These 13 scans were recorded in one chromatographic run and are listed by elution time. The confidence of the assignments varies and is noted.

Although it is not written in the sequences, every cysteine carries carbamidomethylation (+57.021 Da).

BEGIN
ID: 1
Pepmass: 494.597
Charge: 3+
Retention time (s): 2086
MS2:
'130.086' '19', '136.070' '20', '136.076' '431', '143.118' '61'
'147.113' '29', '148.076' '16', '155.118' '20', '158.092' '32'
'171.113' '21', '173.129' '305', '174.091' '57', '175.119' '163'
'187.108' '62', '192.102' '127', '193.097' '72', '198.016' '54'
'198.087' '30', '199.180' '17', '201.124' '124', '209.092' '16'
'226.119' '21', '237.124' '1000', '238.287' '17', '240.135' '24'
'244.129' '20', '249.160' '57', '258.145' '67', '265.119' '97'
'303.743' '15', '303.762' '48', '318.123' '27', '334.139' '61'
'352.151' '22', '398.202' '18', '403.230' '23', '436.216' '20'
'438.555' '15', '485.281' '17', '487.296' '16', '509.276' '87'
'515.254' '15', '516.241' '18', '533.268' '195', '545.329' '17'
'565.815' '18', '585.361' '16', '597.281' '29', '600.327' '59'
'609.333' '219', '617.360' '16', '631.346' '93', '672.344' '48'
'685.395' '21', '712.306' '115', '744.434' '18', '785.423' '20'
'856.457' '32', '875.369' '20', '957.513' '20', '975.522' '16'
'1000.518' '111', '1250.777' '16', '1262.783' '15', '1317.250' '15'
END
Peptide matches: {"TYSLGSALRPSSSR": "90%"}
Calculated mass: 1480.7634 Da; Protein: Vimentin (VIM, F7B5C4)
Annotated peaks:
175.119 y1
436.216 y4
533.268 y5
509.276 y10++
565.815 y11++
609.333 y12++
265.119 b2
352.151 b3
158.092 y1-NH3
515.254 y5-H2O
516.241 y5-NH3
672.344 y6-NH3
785.423 y7-NH3
856.457 y8-NH3
1000.518 y10-NH3
600.327 y12-H2O++
334.139 b3-H2O
237.124 a2
143.118 internal LG-CO
171.113 internal LG
173.129 internal SL-CO
201.124 internal SL
240.135 internal SLG-H2O
258.145 internal SLG
136.076 imm Y

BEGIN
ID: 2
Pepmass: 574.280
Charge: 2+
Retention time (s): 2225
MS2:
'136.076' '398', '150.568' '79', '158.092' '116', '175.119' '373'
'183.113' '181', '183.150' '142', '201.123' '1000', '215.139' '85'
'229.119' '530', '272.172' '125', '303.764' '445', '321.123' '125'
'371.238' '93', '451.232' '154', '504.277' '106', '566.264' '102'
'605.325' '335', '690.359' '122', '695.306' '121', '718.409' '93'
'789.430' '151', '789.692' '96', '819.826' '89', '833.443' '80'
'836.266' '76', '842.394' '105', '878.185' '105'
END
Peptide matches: unknown

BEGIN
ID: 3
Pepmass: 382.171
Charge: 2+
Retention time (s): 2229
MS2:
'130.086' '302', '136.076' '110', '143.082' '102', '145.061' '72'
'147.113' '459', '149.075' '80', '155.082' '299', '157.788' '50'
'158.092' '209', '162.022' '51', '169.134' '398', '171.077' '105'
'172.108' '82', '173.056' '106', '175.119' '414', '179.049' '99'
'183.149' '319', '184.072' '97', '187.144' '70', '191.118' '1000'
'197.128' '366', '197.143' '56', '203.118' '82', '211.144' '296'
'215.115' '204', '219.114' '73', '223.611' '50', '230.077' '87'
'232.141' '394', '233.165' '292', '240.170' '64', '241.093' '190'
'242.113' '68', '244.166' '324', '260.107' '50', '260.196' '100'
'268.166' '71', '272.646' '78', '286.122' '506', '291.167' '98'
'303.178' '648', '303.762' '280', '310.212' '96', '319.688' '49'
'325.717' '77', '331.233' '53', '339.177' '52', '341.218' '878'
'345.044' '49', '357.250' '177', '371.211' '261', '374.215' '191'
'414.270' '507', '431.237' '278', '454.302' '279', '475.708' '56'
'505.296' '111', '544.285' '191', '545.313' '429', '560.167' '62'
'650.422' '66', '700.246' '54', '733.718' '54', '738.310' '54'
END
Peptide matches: not identified

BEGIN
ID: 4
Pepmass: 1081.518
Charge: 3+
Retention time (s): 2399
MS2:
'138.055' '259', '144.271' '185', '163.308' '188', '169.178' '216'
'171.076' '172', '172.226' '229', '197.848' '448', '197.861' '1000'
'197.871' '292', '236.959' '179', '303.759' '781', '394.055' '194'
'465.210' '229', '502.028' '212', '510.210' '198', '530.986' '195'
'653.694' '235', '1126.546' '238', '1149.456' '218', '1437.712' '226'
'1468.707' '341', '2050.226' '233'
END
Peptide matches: unassigned

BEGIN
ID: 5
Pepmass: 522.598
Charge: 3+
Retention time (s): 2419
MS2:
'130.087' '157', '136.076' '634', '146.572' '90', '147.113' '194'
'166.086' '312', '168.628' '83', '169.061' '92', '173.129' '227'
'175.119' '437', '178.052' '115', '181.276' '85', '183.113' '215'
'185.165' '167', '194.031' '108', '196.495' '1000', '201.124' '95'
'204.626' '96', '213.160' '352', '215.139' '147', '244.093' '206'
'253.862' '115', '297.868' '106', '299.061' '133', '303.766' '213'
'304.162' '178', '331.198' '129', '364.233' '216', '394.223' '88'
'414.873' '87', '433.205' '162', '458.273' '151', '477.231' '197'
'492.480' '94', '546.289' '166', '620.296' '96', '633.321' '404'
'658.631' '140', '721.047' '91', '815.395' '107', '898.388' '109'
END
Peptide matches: {"LIHPDEDISLEER": "95%"}
Calculated mass: 1564.7733 Da
Annotated peaks:
175.119 y1
304.162 y2
433.205 y3
546.289 y4
633.321 y5
364.233 b3

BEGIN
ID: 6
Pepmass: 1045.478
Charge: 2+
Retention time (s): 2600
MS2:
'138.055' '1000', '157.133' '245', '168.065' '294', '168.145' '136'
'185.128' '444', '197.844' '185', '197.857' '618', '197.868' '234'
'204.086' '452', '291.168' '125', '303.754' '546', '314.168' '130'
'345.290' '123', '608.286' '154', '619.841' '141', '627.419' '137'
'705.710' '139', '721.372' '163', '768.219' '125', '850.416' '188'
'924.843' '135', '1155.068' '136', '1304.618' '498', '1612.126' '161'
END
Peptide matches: {"AIEDEGGNPDEIEITSEGSK": "90%"}
Calculated mass: 2088.9335 Da; Protein: Scaffold attachment factor B (SAFB, F6ZF77)
Annotated peaks:
291.168 y3
608.286 y6
721.372 y7
850.416 y8
1304.618 y12
185.128 b2
314.168 b3
157.133 a2

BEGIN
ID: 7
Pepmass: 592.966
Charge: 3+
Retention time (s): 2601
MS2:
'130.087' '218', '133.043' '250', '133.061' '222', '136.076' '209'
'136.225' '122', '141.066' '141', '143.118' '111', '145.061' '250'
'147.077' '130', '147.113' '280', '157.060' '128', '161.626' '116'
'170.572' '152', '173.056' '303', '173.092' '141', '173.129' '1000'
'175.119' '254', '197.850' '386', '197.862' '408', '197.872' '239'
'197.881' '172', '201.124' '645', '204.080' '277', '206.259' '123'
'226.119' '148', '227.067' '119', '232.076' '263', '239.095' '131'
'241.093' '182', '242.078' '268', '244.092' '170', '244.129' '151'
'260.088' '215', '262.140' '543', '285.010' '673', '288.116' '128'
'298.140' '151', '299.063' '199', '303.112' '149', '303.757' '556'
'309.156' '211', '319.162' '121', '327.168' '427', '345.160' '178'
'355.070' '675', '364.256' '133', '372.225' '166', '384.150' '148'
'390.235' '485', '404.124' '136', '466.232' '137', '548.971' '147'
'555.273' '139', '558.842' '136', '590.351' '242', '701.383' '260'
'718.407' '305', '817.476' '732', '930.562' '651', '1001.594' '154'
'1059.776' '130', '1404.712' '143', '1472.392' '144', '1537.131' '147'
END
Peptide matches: {"GDSIDQCALVQSIKDK": "99%"}
Calculated mass: 1775.8724 Da; Protein: Collagen alpha-3(VI) chain (COL6A3, A0A5F5PTP6)
Annotated peaks:
147.113 y1
262.140 y2
390.235 y3
590.351 y5
718.407 y6
817.476 y7
930.562 y8
1001.594 y9
1404.712 y12
173.056 b2
260.088 b3
130.087 y1-NH3
244.129 y2-H2O
372.225 y3-H2O
701.383 y6-NH3
242.078 b3-H2O
145.061 a2
345.160 internal CAL
404.124 internal DQC
133.043 imm C(cam)

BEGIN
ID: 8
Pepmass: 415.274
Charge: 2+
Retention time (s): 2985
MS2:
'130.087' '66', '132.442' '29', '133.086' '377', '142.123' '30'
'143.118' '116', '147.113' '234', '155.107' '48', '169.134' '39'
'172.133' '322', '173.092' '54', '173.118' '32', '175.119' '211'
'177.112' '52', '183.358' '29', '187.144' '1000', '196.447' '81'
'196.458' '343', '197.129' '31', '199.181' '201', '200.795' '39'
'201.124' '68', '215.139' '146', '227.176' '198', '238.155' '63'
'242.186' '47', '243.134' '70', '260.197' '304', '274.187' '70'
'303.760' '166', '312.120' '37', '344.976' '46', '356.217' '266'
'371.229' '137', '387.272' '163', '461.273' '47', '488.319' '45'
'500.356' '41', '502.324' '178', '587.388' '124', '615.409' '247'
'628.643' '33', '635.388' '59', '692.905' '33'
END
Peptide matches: {"ITIEILK": "15%", "LTIELIK": "15%", "ITLELLK": "15%", "none of these": "55%"}
The sequence fits with Ile and with Leu.
Annotated peaks (best match):
147.113 y1
260.197 y2
502.324 y4
615.409 y5
215.139 b2
130.087 y1-NH3
242.186 y2-H2O
197.129 b2-H2O
187.144 a2
356.217 internal IEI

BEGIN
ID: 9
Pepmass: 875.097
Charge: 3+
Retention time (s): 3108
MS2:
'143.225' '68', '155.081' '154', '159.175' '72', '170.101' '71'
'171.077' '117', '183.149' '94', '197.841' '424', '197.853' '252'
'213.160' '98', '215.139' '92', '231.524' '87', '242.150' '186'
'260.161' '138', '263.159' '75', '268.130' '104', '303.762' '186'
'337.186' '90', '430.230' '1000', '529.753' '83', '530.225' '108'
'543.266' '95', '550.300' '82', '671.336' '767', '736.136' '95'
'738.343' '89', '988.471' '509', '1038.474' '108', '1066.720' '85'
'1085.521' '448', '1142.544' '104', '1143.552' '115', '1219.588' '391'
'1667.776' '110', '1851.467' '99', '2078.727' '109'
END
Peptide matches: unidentified

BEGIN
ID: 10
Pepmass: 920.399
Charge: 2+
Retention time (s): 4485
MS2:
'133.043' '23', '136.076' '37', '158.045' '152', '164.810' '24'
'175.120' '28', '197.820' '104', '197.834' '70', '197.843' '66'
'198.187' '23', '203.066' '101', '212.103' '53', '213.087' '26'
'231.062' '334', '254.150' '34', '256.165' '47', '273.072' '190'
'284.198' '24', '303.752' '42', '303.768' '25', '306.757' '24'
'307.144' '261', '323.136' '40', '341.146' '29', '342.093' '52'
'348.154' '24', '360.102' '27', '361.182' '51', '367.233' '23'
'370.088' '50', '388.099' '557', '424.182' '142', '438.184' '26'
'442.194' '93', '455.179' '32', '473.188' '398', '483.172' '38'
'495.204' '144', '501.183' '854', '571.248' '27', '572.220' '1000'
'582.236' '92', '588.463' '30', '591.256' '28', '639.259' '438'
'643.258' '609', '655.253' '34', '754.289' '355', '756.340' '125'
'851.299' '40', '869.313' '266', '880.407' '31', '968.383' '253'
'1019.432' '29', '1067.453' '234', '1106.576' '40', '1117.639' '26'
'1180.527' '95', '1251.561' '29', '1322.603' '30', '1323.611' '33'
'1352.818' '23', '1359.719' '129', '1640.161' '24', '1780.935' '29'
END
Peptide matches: unidentified

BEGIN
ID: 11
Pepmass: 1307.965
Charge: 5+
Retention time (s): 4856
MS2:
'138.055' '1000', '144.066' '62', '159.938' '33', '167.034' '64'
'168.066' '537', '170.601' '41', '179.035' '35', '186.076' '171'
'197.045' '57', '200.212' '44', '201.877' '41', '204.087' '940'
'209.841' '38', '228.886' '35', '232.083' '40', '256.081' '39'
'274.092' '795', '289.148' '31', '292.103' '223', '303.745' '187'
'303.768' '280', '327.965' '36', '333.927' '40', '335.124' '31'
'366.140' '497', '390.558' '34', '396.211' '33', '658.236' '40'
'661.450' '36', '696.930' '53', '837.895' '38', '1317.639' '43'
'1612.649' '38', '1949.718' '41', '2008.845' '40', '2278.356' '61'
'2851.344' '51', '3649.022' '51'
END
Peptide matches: no confident match

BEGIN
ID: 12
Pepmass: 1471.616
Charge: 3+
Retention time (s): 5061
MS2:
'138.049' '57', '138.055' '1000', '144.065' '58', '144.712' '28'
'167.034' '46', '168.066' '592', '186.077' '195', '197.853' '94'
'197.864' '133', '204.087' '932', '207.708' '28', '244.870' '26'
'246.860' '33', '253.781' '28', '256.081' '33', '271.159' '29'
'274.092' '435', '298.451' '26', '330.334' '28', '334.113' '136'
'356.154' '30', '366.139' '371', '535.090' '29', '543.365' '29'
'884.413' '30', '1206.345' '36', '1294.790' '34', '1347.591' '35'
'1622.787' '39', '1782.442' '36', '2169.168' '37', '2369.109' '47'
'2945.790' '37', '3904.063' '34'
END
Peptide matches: no peptide assigned

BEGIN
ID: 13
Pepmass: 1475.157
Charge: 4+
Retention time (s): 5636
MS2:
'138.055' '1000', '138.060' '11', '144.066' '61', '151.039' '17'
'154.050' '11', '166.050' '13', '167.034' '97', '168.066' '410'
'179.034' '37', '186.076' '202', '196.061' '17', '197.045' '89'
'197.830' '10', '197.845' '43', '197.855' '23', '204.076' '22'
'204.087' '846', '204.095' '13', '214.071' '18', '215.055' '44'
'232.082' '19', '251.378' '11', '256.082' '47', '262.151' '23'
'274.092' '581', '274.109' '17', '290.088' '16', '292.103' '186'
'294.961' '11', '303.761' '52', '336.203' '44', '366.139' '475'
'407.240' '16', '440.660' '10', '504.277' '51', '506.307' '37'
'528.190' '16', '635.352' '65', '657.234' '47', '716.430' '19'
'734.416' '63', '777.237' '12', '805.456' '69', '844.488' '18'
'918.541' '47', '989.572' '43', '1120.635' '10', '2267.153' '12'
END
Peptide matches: unknown

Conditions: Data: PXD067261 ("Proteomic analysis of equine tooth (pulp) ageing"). Species: Equus caballus. Experimental condition: material: dental pulp of cheek tooth; extract: guanidine hydrochloride extract. For digestion, trypsin was used. Mass spectrometer: Q Exactive HF.